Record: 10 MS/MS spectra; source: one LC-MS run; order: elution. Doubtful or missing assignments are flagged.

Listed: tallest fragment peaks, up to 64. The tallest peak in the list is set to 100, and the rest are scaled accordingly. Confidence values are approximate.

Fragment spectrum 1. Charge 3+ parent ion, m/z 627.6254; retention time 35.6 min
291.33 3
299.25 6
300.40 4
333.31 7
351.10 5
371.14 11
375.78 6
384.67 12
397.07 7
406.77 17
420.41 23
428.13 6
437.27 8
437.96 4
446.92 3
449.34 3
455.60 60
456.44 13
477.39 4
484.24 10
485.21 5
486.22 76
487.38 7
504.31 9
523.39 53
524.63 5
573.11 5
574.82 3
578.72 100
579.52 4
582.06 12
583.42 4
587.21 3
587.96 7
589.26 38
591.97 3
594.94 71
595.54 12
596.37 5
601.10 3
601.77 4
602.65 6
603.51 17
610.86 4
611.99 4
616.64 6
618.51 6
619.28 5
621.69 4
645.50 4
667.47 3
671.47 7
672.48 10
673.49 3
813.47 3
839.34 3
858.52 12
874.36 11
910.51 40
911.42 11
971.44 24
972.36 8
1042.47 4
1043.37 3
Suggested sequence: (+229.16)-RGS(+79.97)SAAAPPSS(+79.97)PPPGR 0.50; (+229.16)-RGSS(+79.97)AAAPPSS(+79.97)PPPGR 0.35
The site of the modification is ambiguous.
Protein: Serine/threonine-protein kinase 32C (Stk32c, Q8QZV4) | Residues: 8-23 | Species: Mus musculus
Peak identities, assuming the first:
b6-H3PO4^2	371.14
b5^2	384.67
b7-H3PO4^2	406.77
b6^2	420.41
y9-H3PO4^2	437.27
b8-H3PO4^2 or b7^2	455.60
y9^2	486.22
y5	523.39
parent-H3PO4^3	594.94
b6	839.34
y8	874.36
b7	910.51
b7 M+1	911.42
y9	971.44
y9 M+1	972.36
y10	1042.47
y10 M+1	1043.37

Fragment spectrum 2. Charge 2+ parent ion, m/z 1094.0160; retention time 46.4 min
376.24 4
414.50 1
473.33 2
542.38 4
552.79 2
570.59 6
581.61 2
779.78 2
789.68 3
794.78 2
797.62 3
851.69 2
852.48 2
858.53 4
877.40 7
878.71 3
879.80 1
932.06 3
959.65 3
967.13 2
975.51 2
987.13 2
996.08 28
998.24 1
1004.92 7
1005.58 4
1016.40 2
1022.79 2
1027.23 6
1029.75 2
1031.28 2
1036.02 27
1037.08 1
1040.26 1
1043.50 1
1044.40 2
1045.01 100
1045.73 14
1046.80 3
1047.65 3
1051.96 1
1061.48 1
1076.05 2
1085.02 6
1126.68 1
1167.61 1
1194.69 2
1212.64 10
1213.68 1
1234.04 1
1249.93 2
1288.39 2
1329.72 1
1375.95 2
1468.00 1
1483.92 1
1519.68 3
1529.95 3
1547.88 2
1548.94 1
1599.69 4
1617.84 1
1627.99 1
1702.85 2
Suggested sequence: (+229.16)-SRS(+79.97)PGT(+79.97)PAGEGSGSPPK(+229.16) 0.85; (+229.16)-S(+79.97)RSPGT(+79.97)PAGEGSGSPPK(+229.16) 0.10
The site of the modification is ambiguous.
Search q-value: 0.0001 | Protein: Alpha-adducin (Add1, Q9QYC0) | Residues: 353-369 | Species: Mus musculus | Residues whose order the peaks leave open: S1-S3, P4-T6, P7-E10, G11-S14
Peak identities, assuming the first:
y1	376.24
b3-H3PO4	542.38
y3	570.59
y7	858.53
b6-H3PO4	877.40
parent-H3PO4^2	1045.01
parent-H2O^2	1085.02
y11	1212.64
y11 M+1	1213.68
b11-H3PO4	1288.39
b14-H3PO4	1519.68
y14-H2O	1529.95
y14	1547.88
y14 M+1	1548.94
b14-H2O	1599.69

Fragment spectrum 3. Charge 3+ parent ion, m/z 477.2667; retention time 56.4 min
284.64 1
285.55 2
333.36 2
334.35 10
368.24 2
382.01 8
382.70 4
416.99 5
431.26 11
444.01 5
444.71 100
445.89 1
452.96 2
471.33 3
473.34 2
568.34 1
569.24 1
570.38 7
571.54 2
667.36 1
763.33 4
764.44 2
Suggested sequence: (+229.16)-TAS(+79.97)PPPPPK(+229.16) 0.85; (+229.16)-T(+79.97)ASPPPPPK(+229.16) 0.15
The site of the modification is ambiguous.
Protein: Serine/arginine repetitive matrix protein 1 (Srrm1, Q52KI8) | Residues: 633-641 | Species: Mus musculus | Residues whose order the peaks leave open: T1-S3, P8-K9
Peak identities, assuming the first:
b5-H3PO4^2	333.36
y4^2	334.35
y6^2	431.26
parent-H3PO4^3	444.71
y2	473.34
b4-H3PO4	568.34
y3	570.38
y3 M+1	571.54
b5	763.33
y5	764.44

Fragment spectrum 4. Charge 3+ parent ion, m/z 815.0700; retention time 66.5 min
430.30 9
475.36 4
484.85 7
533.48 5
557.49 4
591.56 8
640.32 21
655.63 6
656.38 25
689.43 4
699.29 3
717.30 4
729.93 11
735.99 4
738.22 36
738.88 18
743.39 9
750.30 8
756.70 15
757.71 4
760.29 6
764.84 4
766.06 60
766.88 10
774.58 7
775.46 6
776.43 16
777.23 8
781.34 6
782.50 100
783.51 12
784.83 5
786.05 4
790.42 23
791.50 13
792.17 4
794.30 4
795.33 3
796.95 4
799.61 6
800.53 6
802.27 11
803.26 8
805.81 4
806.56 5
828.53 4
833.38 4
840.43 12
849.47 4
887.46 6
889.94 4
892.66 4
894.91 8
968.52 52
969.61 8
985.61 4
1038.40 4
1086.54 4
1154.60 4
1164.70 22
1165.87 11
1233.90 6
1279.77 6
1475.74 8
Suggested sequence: (+229.16)-LSPQGQQPVS(+79.97)PQSGSPQQQR 0.85; (+229.16)-LSPQGQQPVSPQSGS(+79.97)PQQQR 0.05; (+229.16)-LSPQGQQPVSPQS(+79.97)GSPQQQR 0.05
The site of the modification is ambiguous.
Protein: Synapsin-3 (Syn3, Q8JZP2) | Residues: 460-479 | Species: Mus musculus | Residues whose order the peaks leave open: L1-S2, P3-Q6, P8-V9, S10-Q12, P16-R20
Peak identities, assuming the first:
b2	430.30
y11^2	640.32
y5	656.38
y13-H3PO4^2	689.43
y13^2	738.22
y6	743.39
parent-H3PO4^3	782.50
y7	800.53
y14^2 or b14-H3PO4^2	802.27
b6	840.43
y8	887.46
b7	968.52
b7 M+1	969.61
b9	1164.70
b9 M+1	1165.87
y13	1475.74

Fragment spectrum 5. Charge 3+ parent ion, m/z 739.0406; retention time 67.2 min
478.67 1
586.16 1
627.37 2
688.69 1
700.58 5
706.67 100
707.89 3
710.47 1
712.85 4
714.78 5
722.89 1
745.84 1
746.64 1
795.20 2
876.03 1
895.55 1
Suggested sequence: (+229.16)-ATGPAPGPS(+79.97)VDRETVAAPGR 0.80; (+229.16)-ATGPAPGPSVDRET(+79.97)VAAPGR 0.10
The site of the modification is ambiguous.
Protein: Microtubule-associated protein 6 (Map6, Q7TSJ2) | Residues: 78-97 | Species: Mus musculus
Peak identities, assuming the first:
parent-H3PO4^3	706.67
y15^2	795.20

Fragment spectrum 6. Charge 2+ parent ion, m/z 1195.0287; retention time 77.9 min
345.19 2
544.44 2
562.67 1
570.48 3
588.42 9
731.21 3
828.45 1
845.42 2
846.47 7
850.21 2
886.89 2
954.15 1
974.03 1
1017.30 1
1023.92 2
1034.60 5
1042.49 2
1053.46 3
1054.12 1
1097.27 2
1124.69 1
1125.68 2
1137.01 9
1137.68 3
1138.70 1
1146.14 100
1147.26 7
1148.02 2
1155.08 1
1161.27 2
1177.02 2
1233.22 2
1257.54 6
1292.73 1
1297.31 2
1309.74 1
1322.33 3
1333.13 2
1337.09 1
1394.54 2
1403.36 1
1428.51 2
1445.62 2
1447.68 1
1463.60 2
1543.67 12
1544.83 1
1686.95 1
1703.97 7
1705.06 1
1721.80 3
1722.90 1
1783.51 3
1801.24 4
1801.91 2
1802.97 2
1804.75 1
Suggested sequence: (+229.16)-DSGLEDGRES(+79.97)PSFDTPSQR 0.98
Protein: Sodium-driven chloride bicarbonate exchanger (Slc4a10, Q5DTL9) | Residues: 80-98 | Species: Mus musculus | Residues whose order the peaks leave open: D1-E5, G7-S10, P11-D14, T15-R19
Peak identities:
y5-H2O	570.48
y5	588.42
b5	731.21
y15-H3PO4^2	845.42
b6	846.47
y9	1034.60
parent-H3PO4^2	1146.14
b10-H3PO4	1257.54
y13-H3PO4	1445.62
y13	1543.67
y13 M+1	1544.83
b14-H3PO4	1703.97
b14-H3PO4 M+1	1705.06
y16-H3PO4	1802.97

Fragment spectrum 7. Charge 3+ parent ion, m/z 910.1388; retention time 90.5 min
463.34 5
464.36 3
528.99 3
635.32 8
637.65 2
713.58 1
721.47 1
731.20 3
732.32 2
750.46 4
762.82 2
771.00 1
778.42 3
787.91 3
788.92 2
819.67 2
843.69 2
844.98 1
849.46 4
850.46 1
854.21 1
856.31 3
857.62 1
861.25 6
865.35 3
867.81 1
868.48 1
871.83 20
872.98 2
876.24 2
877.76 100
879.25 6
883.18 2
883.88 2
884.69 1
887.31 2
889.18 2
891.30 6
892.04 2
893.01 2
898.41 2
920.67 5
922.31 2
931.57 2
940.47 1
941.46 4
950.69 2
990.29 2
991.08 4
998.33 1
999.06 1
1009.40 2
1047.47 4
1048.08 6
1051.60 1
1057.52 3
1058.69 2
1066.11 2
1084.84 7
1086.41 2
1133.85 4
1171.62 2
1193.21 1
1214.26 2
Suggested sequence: (+229.16)-SAK(+229.16)SEES(+79.97)LTSLHAVDGDSK(+229.16) 0.35; (+229.16)-SAK(+229.16)SEESLTS(+79.97)LHAVDGDSK(+229.16) 0.35; (+229.16)-SAK(+229.16)SEESLT(+79.97)SLHAVDGDSK(+229.16) 0.20
The site of the modification is ambiguous.
Protein: Rho GTPase-activating protein 32 (Arhgap32, Q811P8) | Residues: 703-721 | Species: Mus musculus
Peak identities, assuming the first:
y2	463.34
y4	635.32
b10-H3PO4^2	731.20
y5	750.46
y6	849.46
y6 M+1	850.46
b12-H3PO4^2	856.31
parent-H3PO4^3	877.76
y7	920.67
b15^2	1047.47
y8	1057.52
y8 M+1	1058.69
b17-H3PO4^2	1084.84
b17^2	1133.85

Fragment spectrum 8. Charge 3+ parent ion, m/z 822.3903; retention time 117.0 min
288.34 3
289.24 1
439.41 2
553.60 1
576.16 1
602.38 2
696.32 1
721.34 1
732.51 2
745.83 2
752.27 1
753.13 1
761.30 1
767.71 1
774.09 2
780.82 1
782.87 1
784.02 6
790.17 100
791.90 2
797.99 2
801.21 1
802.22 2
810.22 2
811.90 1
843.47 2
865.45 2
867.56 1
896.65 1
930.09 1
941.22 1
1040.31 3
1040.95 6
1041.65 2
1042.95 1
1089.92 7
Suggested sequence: (+229.16)-LLSQHS(+79.97)VEYHDDELSDLR 0.55; (+229.16)-LLS(+79.97)QHSVEYHDDELSDLR 0.30
The site of the modification is ambiguous.
Protein: 480-kDa ankyrinG (Ank3, W6PPR4) | Residues: 2430-2447 | Species: Mus musculus
Peak identities, assuming the first:
y2	288.34
parent-H3PO4^3	790.17
b11^2	810.22
b16-H3PO4^2	1040.95
b16^2	1089.92

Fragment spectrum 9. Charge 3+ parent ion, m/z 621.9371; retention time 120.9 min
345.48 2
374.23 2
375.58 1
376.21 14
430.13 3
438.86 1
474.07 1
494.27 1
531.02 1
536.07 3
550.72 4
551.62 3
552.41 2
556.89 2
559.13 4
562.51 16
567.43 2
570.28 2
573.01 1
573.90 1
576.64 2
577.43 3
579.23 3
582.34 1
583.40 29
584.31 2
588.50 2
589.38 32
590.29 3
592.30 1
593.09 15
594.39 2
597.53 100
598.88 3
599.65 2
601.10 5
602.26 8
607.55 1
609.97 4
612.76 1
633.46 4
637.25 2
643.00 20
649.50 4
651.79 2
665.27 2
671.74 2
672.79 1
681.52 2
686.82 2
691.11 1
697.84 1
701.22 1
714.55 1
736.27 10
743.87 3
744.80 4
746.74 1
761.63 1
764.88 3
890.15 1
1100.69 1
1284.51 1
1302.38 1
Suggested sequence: (+229.16)-SGSGY(+79.97)EGS(+79.97)TSWK(+229.16) 0.45; (+229.16)-SGS(+79.97)GYEGS(+79.97)TSWK(+229.16) 0.40
The site of the modification is ambiguous.
Protein: C-type lectin domain family 2 member L (Clec2l, P0C7M9) | Residues: 45-56 | Species: Mus musculus
Peak identities, assuming the first:
b2	374.23
y1	376.21
y2	562.51
parent-H3PO4^3	589.38
b10-H2O^2	643.00
y3	649.50
b10^2	651.79
b11^2	744.80

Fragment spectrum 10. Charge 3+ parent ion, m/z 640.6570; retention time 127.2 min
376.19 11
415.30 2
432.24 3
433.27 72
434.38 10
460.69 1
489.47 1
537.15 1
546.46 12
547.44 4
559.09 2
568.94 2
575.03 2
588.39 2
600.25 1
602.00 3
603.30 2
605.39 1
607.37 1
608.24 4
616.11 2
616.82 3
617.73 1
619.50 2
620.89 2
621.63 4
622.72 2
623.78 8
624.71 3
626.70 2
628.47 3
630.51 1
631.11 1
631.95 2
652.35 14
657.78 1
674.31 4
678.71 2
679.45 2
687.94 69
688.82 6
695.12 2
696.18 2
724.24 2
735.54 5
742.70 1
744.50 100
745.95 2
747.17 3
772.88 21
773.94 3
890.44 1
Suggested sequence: (+229.16)-SSSS(+79.97)TMLDGAGALGK(+229.16) 0.25; (+229.16)-SS(+79.97)SSTMLDGAGALGK(+229.16) 0.20; (+229.16)-SSSST(+79.97)MLDGAGALGK(+229.16) 0.20; (+229.16)-SSS(+79.97)STMLDGAGALGK(+229.16) 0.20
The site of the modification is ambiguous.
Protein: Membrane-associated phosphatidylinositol transfer protein 2 (Pitpnm2, Q6ZPQ6) | Residues: 686-700 | Species: Mus musculus
Peak identities, assuming the first:
y1	376.19
y2	433.27
y2 M+1	434.38
y3	546.46
y3 M+1	547.44
b9^2	588.39
b11-H3PO4^2	603.30
b11^2	652.35
y5	674.31
b12^2	687.94
b13^2	744.50
b14^2	772.88

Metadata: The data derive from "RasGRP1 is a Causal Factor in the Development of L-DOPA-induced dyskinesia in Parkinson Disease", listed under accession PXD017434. Species: Mus musculus. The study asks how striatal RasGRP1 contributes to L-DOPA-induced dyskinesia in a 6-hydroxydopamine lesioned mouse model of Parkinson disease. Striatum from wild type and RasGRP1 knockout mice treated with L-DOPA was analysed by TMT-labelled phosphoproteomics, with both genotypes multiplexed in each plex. Sample conditions: material: striatum; treatment: L-DOPA; extract: phosphopeptide enrichment (Fe-NTA). Digestion enzyme: trypsin. Peptides were fragmented with CID and the spectra were recorded on Orbitrap Fusion. Fragment masses are of low resolution, good to about 0.5 m/z.